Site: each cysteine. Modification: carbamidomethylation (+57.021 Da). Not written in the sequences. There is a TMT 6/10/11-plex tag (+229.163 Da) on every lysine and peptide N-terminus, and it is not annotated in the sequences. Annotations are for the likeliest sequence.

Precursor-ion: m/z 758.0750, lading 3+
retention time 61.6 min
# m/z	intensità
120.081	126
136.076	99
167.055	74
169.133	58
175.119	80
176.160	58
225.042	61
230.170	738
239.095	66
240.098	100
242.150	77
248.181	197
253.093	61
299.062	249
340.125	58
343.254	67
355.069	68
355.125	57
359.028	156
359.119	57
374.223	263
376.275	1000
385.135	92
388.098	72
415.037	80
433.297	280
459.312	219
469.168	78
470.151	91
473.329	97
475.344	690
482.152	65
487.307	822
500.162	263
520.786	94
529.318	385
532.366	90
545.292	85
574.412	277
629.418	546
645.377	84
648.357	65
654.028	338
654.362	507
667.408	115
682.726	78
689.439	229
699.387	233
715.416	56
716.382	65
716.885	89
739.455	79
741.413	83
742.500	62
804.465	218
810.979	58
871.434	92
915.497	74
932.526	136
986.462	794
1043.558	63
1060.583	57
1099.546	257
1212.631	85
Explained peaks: y1 = 376.28; y2 = 475.34; y3 = 574.41; y4 = 689.44; y5 = 804.47; y6 = 932.53; y7 = 1060.58; b2 = 374.22; b3 = 487.31; b5 = 699.39; b7 = 871.43; b8 = 986.46; b9 = 1099.55; b10 = 1212.63; y6-NH3 = 915.50; y7-NH3 = 1043.56; a3 = 459.31; int(LQ) = 242.15; int(QDD) = 359.12; int(PN(+0.98)GD) = 385.14; int(PN(+0.98)GDD) = 500.16; intact tag = 230.17
Shortlist:
* GSIPN(+0.98)GDDLLQQDDVVK 0.98
Molecular formula: C92[13C]8H164N22[15N]2O35 | Calculated mass: 2271.2000 Da | Error: +1.4 ppm | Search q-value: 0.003 | Protein: Glycogen [starch] synthase (Gys, A0A4P2VNX2) | Residues the ladder does not order: G1-S2, P4-N5, G6-D7

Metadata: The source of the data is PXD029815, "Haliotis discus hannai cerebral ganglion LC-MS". Sample from Haliotis discus hannai. Sample conditions: run type: fraction series; material: cerebral ganglion; time of day: 00:00 (group D) and 12:00 (group L) mixed in TMT set. Cleavage enzyme: trypsin. Data were collected with HCD fragmentation on LTQ FT.